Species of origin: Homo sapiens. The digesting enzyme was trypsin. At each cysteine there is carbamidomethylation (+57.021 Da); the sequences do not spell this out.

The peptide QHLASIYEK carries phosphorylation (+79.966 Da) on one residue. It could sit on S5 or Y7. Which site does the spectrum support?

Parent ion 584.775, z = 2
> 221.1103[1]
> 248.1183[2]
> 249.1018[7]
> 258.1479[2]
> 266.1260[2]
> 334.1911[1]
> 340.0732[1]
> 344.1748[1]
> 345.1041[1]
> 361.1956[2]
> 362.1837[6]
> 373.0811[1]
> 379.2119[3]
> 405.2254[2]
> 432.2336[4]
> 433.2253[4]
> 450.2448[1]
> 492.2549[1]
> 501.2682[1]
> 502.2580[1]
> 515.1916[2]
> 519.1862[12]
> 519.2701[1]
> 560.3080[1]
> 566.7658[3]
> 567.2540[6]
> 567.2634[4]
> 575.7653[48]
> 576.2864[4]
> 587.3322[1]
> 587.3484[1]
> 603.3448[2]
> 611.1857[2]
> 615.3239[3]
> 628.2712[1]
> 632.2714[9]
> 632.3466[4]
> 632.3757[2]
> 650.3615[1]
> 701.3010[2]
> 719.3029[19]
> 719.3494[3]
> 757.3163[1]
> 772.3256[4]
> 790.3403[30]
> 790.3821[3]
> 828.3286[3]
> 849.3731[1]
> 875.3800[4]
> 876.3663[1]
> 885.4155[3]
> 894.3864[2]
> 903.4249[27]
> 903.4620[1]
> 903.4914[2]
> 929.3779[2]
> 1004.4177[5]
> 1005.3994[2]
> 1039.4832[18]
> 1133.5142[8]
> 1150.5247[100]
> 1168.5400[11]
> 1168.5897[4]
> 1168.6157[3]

The modification must be on Y7, not on S5, to fit y3 at 519.1862, y4 at 632.2714 and b6 at 650.3615. Y7 bears the modification, and the peptide is QHLASIY[Phospho]EK.

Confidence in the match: 99%
Interpreted peaks:
b2-H2O 248.1183
b2-NH3 249.1018
y2-H2O 258.1479
b2 266.1260
b3-H2O 361.1956
b3-NH3 362.1837
internal Y[Phospho]E 373.0811
b3 379.2119
b4-H2O 432.2336
b4-NH3 433.2253
b4 450.2448
internal ASIY[Phospho] 515.1916
y3 519.1862
b5-H2O 519.2701
parent-H2O^2+ 575.7653
y4 632.2714
b6-H2O 632.3466
b6 650.3615
y5 719.3029
y6-H2O 772.3256
y6 790.3403
b7-H2O 875.3800
b7-NH3 876.3663
y7-H2O 885.4155
y7 903.4249
b8-H2O 1004.4177
parent 1168.5400